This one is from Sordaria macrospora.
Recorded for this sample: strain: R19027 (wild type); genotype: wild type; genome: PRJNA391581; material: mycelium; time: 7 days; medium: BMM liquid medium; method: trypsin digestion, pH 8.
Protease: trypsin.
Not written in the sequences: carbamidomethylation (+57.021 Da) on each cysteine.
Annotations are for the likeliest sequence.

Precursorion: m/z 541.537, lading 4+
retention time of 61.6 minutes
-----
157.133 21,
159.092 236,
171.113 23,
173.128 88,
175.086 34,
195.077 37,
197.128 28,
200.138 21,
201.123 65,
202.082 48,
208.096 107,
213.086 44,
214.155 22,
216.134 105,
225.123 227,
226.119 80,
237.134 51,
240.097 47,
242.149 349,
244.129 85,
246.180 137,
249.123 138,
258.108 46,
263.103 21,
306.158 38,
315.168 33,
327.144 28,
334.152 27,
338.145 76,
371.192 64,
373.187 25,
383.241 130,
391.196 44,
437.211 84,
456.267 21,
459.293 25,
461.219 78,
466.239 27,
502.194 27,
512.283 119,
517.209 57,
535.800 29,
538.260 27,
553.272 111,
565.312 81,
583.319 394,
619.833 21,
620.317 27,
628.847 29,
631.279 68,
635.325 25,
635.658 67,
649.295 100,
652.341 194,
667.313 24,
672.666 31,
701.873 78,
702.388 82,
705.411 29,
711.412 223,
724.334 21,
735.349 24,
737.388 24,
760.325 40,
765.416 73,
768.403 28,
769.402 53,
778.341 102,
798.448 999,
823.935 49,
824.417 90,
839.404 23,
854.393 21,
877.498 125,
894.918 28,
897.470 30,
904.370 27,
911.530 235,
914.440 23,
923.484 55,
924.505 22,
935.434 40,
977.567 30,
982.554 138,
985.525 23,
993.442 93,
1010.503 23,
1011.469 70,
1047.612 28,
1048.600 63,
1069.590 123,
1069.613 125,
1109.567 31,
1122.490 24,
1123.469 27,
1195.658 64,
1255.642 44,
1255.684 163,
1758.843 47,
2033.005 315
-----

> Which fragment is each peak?
246.180,y2
383.241,y3
512.283,y4
583.319,y5
711.412,y6
798.448,y7
911.530,y8
456.267,y8²⁺
982.554,y9
1069.590,y10
1255.684,y11
701.873,y12²⁺
242.149,b2
371.192,b3
565.312,y5-H2O
619.833,y11-NH3²⁺
2033.005,y17-NH3
225.123,b2-NH3
214.155,a2
173.128,internal-IS-CO
200.138,internal-KA
201.123,internal-IS
216.134,internal-SK
237.134,internal-HV
240.097,internal-QE-H2O
244.129,internal-DK
258.108,internal-QE
263.103,internal-FD
306.158,internal-FW-CO
334.152,internal-FW
338.145,internal-AEH
391.196,internal-FDK
437.211,internal-AEHV
466.239,internal-KAEH
159.092,imm. W

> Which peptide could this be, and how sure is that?
LQEFDKFWSAISKAEHVK
Reliability: confident, 99%
Alternatives: none in contention

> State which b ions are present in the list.
b2 and b3.

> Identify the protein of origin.
Bet v1-like protein (SMACR_00808, A0A8S8ZYQ9), residues 33 to 50.